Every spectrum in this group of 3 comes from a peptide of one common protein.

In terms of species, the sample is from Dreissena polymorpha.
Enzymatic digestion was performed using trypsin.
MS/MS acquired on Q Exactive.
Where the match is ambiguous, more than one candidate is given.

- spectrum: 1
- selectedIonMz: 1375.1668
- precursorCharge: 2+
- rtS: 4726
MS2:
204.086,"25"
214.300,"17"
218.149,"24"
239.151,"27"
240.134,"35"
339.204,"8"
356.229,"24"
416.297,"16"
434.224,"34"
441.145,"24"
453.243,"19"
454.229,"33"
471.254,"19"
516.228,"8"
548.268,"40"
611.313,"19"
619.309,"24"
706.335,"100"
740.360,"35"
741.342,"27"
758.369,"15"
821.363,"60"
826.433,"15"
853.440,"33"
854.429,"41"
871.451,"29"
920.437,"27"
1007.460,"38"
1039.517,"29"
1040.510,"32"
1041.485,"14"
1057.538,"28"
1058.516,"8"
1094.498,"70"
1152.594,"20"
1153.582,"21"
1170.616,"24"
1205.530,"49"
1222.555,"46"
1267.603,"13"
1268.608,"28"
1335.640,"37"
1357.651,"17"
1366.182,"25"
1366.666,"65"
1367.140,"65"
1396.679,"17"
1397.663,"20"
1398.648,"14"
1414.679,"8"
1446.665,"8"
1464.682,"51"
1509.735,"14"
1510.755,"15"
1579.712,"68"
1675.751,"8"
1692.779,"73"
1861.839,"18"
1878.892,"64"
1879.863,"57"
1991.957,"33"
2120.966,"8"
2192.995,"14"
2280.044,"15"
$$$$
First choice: QKVDSAELWLDEIQSSVDSANSEAK
Certainty: 0.99
Matched peaks:
m/z 218.149: y2
m/z 239.151: b2-H2O
m/z 240.134: b2-NH3
m/z 339.204: b3-NH3
m/z 356.229: b3
m/z 434.224: y4
m/z 453.243: b4-H2O
m/z 454.229: b4-NH3
m/z 471.254: b4
m/z 548.268: y5
m/z 611.313: b6-H2O
m/z 619.309: y6
m/z 706.335: y7
m/z 740.360: b7-H2O
m/z 741.342: b7-NH3
m/z 758.369: b7
m/z 821.363: y8
m/z 853.440: b8-H2O
m/z 854.429: b8-NH3
m/z 871.451: b8
m/z 920.437: y9
m/z 1007.460: y10
m/z 1039.517: b9-H2O
m/z 1040.510: b9-NH3
m/z 1057.538: b9
m/z 1094.498: y11
m/z 1152.594: b10-H2O
m/z 1153.582: b10-NH3
m/z 1170.616: b10
m/z 1205.530: y12-NH3
m/z 1222.555: y12
m/z 1268.608: b11-NH3
m/z 1335.640: y13
m/z 1396.679: b12-H2O
m/z 1397.663: b12-NH3
m/z 1414.679: b12
m/z 1446.665: y14-H2O
m/z 1464.682: y14
m/z 1510.755: b13-NH3
m/z 1579.712: y15
m/z 1675.751: y16-NH3
m/z 1692.779: y16
m/z 1861.839: y17-NH3
m/z 1878.892: y17
m/z 1991.957: y18

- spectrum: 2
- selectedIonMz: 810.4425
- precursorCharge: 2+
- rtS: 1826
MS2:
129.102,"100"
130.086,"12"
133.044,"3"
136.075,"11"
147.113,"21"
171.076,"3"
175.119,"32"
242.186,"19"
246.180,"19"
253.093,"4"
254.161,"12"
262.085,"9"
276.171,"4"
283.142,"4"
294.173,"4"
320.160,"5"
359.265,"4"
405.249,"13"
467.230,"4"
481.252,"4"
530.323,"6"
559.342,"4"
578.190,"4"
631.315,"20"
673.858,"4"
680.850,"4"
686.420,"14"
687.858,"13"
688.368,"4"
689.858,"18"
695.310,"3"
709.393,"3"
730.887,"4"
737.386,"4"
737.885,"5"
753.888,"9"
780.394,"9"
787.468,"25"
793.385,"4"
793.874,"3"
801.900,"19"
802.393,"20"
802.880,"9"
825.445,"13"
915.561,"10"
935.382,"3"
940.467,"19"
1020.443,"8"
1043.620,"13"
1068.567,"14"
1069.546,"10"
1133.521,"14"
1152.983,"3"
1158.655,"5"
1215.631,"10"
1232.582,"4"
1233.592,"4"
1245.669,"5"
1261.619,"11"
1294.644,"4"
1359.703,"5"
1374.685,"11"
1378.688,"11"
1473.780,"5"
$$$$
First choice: LKYFKDHEAEIVK
Certainty: 0.99
Matched peaks:
m/z 129.102: y1-H2O
m/z 130.086: y1-NH3
m/z 136.075: Imm-Y
m/z 147.113: y1
m/z 242.186: b2
m/z 246.180: y2
m/z 359.265: y3
m/z 405.249: b3
m/z 559.342: y5
m/z 631.315: b10 2+
m/z 680.850: y11-H2O 2+
m/z 687.858: b11 2+
m/z 689.858: y11 2+
m/z 737.386: b12 2+
m/z 737.885: b12 2+ iso1
m/z 753.888: y12 2+
m/z 825.445: y7
m/z 940.467: y8
m/z 1068.567: y9
m/z 1215.631: y10
m/z 1261.619: b10
m/z 1374.685: b11
m/z 1378.688: y11
m/z 1473.780: b12

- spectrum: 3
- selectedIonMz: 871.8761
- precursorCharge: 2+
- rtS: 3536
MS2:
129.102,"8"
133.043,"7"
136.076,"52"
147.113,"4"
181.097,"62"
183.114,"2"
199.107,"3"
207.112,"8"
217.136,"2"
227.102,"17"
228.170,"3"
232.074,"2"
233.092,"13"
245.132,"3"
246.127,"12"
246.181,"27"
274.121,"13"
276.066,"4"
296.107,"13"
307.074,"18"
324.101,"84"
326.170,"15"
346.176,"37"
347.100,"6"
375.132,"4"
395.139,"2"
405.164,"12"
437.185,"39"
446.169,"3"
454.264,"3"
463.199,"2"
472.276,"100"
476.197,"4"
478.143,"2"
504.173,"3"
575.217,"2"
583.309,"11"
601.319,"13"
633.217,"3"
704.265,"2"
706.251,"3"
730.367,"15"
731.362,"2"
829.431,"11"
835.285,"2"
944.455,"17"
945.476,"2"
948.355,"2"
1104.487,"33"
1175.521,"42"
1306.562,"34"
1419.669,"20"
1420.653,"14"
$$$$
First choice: YC[Carbamidomethyl]LMAC[Carbamidomethyl]DVEEPEVK
Certainty: 0.99
Matched peaks:
m/z 129.102: y1-H2O
m/z 133.043: Imm-C(cam)
m/z 136.076: Imm-Y
m/z 147.113: y1
m/z 199.107: int(EP-CO)
m/z 217.136: int(LM-CO)
m/z 227.102: int(EP)
m/z 228.170: y2-H2O
m/z 232.074: int(AC[Carbamidomethyl])
m/z 245.132: int(LM)
m/z 246.127: int(C[Carbamidomethyl]L-CO)
m/z 246.181: y2
m/z 274.121: int(C[Carbamidomethyl]L)
m/z 276.066: int(C[Carbamidomethyl]D)
m/z 296.107: a2
m/z 324.101: b2
m/z 326.170: int(PEV)
m/z 347.100: int(AC[Carbamidomethyl]D)
m/z 375.132: int(C[Carbamidomethyl]DV)
m/z 405.164: int(C[Carbamidomethyl]LM)
m/z 437.185: b3
m/z 446.169: int(AC[Carbamidomethyl]DV)
m/z 454.264: y4-H2O
m/z 472.276: y4
m/z 476.197: int(C[Carbamidomethyl]LMA)
m/z 478.143: int(MAC[Carbamidomethyl]D)
m/z 504.173: int(C[Carbamidomethyl]DVE)
m/z 583.309: y5-H2O
m/z 601.319: y5
m/z 730.367: y6
m/z 829.431: y7
m/z 944.455: y8
m/z 1104.487: y9
m/z 1175.521: y10
m/z 1306.562: y11

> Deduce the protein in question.
Ras GTPase-activating-like protein IQGAP1 (DPMN_106592, A0A9D4K591).